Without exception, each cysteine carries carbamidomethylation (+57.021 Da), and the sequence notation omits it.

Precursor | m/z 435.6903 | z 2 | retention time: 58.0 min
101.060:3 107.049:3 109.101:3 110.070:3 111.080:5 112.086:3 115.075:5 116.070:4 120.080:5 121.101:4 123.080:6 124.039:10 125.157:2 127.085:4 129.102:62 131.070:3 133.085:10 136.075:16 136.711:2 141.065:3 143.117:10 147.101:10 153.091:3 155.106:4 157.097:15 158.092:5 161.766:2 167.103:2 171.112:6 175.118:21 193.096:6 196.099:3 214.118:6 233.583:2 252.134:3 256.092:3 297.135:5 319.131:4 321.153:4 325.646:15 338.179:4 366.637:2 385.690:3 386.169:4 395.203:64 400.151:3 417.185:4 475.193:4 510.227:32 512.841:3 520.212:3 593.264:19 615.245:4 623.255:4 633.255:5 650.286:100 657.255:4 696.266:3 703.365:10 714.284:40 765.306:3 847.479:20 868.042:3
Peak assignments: imm(R-NH3) = 112.086, a1 = 129.102, imm(Y) = 136.075, b1 = 157.097, y1-NH3 = 158.092, y1 = 175.118, b2 = 214.118, y2-NH3 = 321.153, y2 = 338.179, y3 = 395.203, y4 = 510.227, y5-CH4SO = 593.264, y6-CH4SO = 650.286, y5 = 657.255, b6 = 696.266, y6 = 714.284
Proposed peptides:
1. (+43.01)-LGM(+15.99)DGYR	90%
Mass error: -4.7 ppm
Matched intensity: 64%
Bond coverage: 6 of 6
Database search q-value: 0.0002
Protein's organism: Homo sapiens
Residues whose order the peaks leave open: none

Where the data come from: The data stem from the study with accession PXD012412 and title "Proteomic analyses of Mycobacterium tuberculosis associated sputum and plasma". Organisms in this study: Mycobacterium tuberculosis and Homo sapiens. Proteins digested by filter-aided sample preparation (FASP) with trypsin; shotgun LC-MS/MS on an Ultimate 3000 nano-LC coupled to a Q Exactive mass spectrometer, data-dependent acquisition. Conditions of this sample: extract: FASP tryptic digest. The digestion used trypsin. Instrument: Q Exactive; fragmentation: HCD.